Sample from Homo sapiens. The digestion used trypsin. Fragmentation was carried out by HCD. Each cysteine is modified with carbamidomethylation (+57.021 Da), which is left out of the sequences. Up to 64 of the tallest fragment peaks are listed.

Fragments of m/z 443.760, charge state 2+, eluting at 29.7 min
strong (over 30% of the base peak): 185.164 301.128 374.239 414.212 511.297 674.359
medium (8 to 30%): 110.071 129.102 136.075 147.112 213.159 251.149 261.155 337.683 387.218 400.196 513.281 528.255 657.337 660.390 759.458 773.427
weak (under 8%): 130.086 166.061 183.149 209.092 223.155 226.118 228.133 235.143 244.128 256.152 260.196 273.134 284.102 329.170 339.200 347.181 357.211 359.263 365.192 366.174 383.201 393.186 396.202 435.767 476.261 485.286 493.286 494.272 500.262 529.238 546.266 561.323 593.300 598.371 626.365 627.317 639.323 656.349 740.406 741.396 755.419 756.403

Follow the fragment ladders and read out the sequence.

The neutral mass of the precursor (m/z 443.760, 2+) is 885.505 Da.

Here is the y series, read from the C-terminus and starting from water plus a proton (19.018):
y1 147.112: +128.094 = K
y2 261.155: +114.043 = N
y3 374.239: +113.084 = L/I
y4 511.297: +137.058 = H
y5 674.359: +163.062 = Y
y6 773.427: +99.068 = V
Intact peptide (MH+) less the final y ion: 113.09 = L/I

b ladder, starting at 1.007 for a proton, read from the N-terminus:
b2 213.159: +212.152 = tentatively L/I + V, order unknown
b4 513.281: +300.122 = tentatively H + Y, or N + W, order unknown
b5 626.365: +113.084 = L/I
b6 740.406: +114.041 = N
End of the b ladder to MH+ - H2O: 128.10 = K

So the match is LVYHLNK, and its mass works out to 885.507 Da. The steps do not tell L from I, so the letters chosen there are not shown by the ladders.

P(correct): 0.99
Peaks accounted for: 147.11 -> y1 | 261.16 -> y2 | 374.24 -> y3 | 511.30 -> y4 | 256.15 -> y4++ | 674.36 -> y5 | 337.68 -> y5++ | 773.43 -> y6 | 387.22 -> y6++ | 213.16 -> b2 | 513.28 -> b4 | 626.37 -> b5 | 740.41 -> b6 | 129.10 -> y1-H2O | 130.09 -> y1-NH3 | 244.13 -> y2-NH3 | 357.21 -> y3-NH3 | 493.29 -> y4-H2O | 494.27 -> y4-NH3 | 657.34 -> y5-NH3 | 329.17 -> y5-NH3++ | 756.40 -> y6-NH3 | 185.16 -> a2 | 485.29 -> a4 | 598.37 -> a5 | 223.16 -> internal-HL-CO | 228.13 -> internal-LN | 251.15 -> internal-HL | 273.13 -> internal-YH-CO | 301.13 -> internal-YH | 365.19 -> internal-HLN | 400.20 -> internal-VYH | 414.21 -> internal-YHL | 528.26 -> internal-YHLN | 110.07 -> imm. H | 136.08 -> imm. Y